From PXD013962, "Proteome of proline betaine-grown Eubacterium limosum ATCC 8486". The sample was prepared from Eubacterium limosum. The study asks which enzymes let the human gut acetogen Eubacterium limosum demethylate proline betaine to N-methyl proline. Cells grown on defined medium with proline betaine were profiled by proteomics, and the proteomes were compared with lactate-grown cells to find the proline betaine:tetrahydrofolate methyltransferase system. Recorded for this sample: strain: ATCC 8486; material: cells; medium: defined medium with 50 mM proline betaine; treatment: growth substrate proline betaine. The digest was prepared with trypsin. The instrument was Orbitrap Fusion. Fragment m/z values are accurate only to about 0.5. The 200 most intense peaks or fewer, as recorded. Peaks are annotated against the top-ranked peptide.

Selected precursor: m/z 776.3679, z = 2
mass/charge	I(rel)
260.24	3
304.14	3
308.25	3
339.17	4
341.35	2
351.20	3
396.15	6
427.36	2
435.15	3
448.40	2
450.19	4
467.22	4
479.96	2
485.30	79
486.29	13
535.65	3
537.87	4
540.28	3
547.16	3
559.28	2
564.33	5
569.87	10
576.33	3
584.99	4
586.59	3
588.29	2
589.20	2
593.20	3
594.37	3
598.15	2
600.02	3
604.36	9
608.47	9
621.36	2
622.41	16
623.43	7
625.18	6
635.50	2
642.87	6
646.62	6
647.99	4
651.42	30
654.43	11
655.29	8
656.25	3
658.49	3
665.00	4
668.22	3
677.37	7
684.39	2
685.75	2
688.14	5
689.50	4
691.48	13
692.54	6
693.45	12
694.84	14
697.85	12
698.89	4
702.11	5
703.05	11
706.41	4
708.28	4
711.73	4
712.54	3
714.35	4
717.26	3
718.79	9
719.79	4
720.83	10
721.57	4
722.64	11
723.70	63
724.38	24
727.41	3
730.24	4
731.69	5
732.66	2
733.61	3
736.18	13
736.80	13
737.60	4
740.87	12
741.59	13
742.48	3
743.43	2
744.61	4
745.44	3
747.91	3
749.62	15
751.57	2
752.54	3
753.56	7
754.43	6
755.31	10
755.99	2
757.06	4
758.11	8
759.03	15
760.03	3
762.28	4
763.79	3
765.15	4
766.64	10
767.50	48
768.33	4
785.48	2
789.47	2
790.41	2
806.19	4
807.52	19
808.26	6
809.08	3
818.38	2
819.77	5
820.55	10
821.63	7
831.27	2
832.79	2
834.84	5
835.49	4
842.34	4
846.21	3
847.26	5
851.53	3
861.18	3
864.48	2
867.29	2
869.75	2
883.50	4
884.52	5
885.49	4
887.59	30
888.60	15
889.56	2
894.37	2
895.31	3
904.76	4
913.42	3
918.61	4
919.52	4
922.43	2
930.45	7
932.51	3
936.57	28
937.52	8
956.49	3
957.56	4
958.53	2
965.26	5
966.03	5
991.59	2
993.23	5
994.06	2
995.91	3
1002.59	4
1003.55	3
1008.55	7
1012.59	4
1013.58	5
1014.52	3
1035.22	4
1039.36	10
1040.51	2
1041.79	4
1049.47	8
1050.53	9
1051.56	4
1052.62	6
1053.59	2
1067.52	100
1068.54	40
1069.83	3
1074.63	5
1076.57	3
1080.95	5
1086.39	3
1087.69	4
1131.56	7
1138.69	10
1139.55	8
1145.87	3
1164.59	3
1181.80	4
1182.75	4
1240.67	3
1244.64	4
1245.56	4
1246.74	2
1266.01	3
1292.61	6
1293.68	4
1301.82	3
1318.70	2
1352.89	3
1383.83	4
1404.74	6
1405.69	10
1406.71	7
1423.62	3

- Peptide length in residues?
  The peptide has 13 residues.

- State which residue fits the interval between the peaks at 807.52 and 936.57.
  The residue mass of glutamate (E) is 129.04, which matches the gap of 129.05.

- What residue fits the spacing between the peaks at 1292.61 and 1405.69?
  Measured gap 113.08 versus residue mass 113.08: a match to leucine or isoleucine (L/I).

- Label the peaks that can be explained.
  1067.52 = y9 or b9, 485.30 = b4 or y4, 767.50 = prec-18^2+, 651.42 = y11^2+, 936.57 = y8, 807.52 = y7, 622.41 = y5, 693.45 = y6, 1405.69 = b12, 1138.69 = y10, 569.87 = y10^2+, 1050.53 = y9-17 or b9-17, 604.36 = y5-18, 1049.47 = b9-18, 937.52 = y8 isotope, 1139.55 = y10 isotope, 930.45 = b8, 1406.71 = b12 isotope, 623.43 = y5 isotope, 1292.61 = b11, 1293.68 = b11 isotope, 467.22 = b4-18, 842.34 = b7-17, 1164.59 = b10, 260.24 = y2, 913.42 = b8-17, 588.29 = a5

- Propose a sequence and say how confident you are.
  YSYAMENAHPQLK
Confidence in the match: 99%